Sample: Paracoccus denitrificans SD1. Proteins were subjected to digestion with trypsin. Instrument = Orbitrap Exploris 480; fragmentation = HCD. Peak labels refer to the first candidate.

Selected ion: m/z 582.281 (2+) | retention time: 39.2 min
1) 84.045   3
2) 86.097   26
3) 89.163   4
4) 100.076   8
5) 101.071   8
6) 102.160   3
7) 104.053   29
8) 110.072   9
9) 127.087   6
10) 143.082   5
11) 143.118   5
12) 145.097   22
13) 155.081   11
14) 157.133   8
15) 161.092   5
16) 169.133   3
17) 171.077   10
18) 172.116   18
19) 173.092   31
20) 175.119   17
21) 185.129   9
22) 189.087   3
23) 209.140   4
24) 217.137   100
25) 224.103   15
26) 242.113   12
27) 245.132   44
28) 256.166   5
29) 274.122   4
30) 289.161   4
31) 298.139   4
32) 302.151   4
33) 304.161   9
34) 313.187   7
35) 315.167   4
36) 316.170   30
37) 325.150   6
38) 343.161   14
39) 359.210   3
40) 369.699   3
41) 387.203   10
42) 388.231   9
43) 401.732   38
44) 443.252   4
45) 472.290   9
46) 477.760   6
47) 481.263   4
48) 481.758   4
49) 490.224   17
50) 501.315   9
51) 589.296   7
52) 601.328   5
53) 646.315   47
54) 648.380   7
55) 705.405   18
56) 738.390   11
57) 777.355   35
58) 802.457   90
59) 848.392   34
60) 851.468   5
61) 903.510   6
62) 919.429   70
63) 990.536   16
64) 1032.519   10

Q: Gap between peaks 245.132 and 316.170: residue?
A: The gap equals 71.038 and corresponds to alanine (A), which has a residue mass of 71.037.

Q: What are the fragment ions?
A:
  175.12 y1+
  304.16 y2+
  490.22 y4+
  589.30 y5+
  646.32 y6+
  777.36 y7+
  848.39 y8+
  919.43 y9+
  1032.52 y10+
  245.13 b2+
  316.17 b3+
  387.20 b4+
  217.14 a2+
  359.21 a4+
  143.08 AA internal
  157.13 LA-CO internal
  185.13 LA internal
  256.17 LAA internal
  274.12 AAM internal
  343.16 GVGE internal
  84.05 imm. E-H2O
  86.10 imm. L/I
  104.05 imm. M

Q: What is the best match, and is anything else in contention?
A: MLAAMGVGEER 0.99
Apparently also in the isolation window: ATSTPGFIVNR/2 at m/z 581.81, with b2+ 173.09, y2+ 289.16, y3+ 388.23, y4+ 501.32, y5+ 648.38, y6+ 705.41, y7+ 802.46, y9+ 990.54